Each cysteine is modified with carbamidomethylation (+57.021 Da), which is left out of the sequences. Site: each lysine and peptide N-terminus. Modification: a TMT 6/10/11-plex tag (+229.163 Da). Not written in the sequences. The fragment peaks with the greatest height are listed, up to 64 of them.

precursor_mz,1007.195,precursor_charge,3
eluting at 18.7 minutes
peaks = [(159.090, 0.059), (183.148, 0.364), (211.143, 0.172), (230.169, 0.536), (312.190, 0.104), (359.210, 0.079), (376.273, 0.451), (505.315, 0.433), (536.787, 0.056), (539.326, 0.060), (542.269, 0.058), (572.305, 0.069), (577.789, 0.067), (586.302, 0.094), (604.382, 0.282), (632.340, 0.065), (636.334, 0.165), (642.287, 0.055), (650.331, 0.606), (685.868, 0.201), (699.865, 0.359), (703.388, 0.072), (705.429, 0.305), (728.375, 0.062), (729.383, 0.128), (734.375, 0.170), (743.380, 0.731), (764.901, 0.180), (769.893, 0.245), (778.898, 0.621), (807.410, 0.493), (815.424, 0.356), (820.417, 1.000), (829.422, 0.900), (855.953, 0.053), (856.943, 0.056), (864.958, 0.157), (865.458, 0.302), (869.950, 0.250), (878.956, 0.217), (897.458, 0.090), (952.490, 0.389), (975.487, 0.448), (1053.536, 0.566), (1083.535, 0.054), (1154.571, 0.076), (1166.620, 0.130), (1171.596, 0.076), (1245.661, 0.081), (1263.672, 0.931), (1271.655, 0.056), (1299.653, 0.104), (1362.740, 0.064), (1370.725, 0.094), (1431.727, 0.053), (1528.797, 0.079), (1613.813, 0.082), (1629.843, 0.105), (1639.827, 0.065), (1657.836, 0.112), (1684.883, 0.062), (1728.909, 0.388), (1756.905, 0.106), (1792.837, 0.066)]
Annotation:
| m/z | ion |
|---|---|
| 376.273 | y1 +K |
| 505.315 | y2 +E |
| 604.382 | y3 +V |
| 705.429 | y4 +T |
| 865.458 | y5 +C |
| 952.490 | y6 +S |
| 1053.536 | y7 +T |
| 1166.620 | y8 +I |
| 1263.672 | y9 +P |
| 632.340 | y9^2 |
| 1362.740 | y10 +V |
| 359.210 | b1 +E |
| 703.388 | b4 +TSR |
| 1171.596 | b8 |
| 586.302 | b8^2 |
| 1299.653 | b9 +Q |
| 650.331 | b9^2 |
| 699.865 | b10^2 +V |
| 743.380 | b11^2 +S |
| 778.898 | b12^2 +A |
| 1657.836 | b13 +T |
| 829.422 | b13^2 |
| 1756.905 | b14 +V |
| 878.956 | b14^2 |
| 1245.661 | y9-18 |
| 1271.655 | y21-18^2 |
| 897.458 | b6-17 |
| 1083.535 | b7-17 |
| 542.269 | b7-17^2 |
| 1154.571 | b8-17 |
| 577.789 | b8-17^2 |
| 734.375 | b11-18^2 |
| 769.893 | b12-18^2 |
| 1639.827 | b13-18 |
| 820.417 | b13-18^2 |
| 869.950 | b14-18^2 |
| 1629.843 | a13 |
| 1728.909 | a14 |
| 183.148 | PI-28 internal |
| 211.143 | PI internal |
| 312.190 | PIT internal |
| 159.090 | Imm-W |
| 230.169 | tag ion |
Rank 1: ETSRPNWAQVSATVPITSCTVEK
Confidence: 0.99
Modified residues: only the fixed ones
Elemental formula: C125[13C]8H217N33[15N]2O42S
Calculated mass: 3018.5850 Da
Order taken from the database: T2-R4, P5-A8

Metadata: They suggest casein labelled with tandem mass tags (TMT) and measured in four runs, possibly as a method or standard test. Digested with trypsin. Acquired with HCD fragmentation.